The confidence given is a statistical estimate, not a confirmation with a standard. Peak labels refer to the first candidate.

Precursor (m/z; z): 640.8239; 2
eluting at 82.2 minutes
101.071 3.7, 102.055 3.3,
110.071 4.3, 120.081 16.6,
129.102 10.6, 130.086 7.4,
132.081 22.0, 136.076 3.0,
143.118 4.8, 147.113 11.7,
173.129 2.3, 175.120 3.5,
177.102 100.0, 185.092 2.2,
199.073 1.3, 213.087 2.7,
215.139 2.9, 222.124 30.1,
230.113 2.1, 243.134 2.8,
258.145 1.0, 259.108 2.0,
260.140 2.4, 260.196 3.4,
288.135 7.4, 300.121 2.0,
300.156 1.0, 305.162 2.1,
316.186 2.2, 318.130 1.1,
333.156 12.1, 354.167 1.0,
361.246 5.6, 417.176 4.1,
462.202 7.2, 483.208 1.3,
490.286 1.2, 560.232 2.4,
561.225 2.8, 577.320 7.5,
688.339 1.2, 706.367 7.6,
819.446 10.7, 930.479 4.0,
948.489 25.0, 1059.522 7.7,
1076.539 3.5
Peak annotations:
147.113 y1 +K
260.196 y2 +L
361.246 y3 +T
490.286 y4 +E
577.320 y5 +S
706.367 y6 +E
819.446 y7 +L
948.489 y8 +E
1076.539 y9 +Q
333.156 b2 +[Carbamidomethyl]-FQ
462.202 b3 +E
129.102 y1-H2O
130.086 y1-NH3
930.479 y8-H2O
1059.522 y9-NH3
177.102 a1
305.162 a2
215.139 internal TL
243.134 internal EL
300.121 internal SET-H2O
318.130 internal SET
101.071 Q immonium
102.055 E immonium
120.081 F immonium
Putative peptide: [Carbamidomethyl]-FQELESETLK, probable, 85%
Mods: carbamidomethylation on the N-terminus | Precursor mass error: +2.8 ppm | Intensity explained: 71% | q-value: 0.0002 | Protein's organism: Homo sapiens | Observed mass: 1279.633 Da | Residues the ladder does not order: none

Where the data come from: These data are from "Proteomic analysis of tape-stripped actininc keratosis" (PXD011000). The sample analysed here came from Homo sapiens. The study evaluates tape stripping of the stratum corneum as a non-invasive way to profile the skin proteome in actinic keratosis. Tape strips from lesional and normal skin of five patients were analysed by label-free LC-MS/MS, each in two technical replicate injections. Experimental condition: material: skin stratum corneum (tape strip); clinical group: normal skin. Proteolytic enzyme: trypsin. The spectra come from Q Exactive, and fragmentation was by HCD.